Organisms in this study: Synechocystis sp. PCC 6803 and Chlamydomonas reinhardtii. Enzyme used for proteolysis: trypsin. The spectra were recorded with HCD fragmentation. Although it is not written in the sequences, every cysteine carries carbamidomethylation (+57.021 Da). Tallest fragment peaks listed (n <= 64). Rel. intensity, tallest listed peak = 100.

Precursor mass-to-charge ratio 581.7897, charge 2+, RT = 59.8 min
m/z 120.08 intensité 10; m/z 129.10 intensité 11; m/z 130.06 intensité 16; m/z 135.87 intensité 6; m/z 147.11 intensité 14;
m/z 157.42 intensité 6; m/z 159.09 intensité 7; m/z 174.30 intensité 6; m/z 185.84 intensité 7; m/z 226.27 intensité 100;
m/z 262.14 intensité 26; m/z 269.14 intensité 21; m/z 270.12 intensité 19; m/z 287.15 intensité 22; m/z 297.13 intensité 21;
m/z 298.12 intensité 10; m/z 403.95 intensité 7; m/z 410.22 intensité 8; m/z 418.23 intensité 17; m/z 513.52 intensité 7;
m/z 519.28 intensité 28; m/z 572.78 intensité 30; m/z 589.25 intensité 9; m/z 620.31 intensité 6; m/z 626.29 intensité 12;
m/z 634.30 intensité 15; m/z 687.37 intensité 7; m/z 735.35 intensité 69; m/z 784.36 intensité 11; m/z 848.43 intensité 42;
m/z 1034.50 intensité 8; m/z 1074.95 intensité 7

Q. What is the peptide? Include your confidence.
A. QWITDTGVDK (99%)

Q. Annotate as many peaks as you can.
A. y1-H2O at 129.10, y1 at 147.11, Imm-W at 159.09, y2 at 262.14, a2 at 287.15, b2-H2O at 297.13, b2-NH3 at 298.12, b3-H2O at 410.22, y4 at 418.23, y5 at 519.28, precursor-H2O++ at 572.78, b5-H2O at 626.29, y6 at 634.30, y7 at 735.35, b7-H2O at 784.36, y8 at 848.43, y9 at 1034.50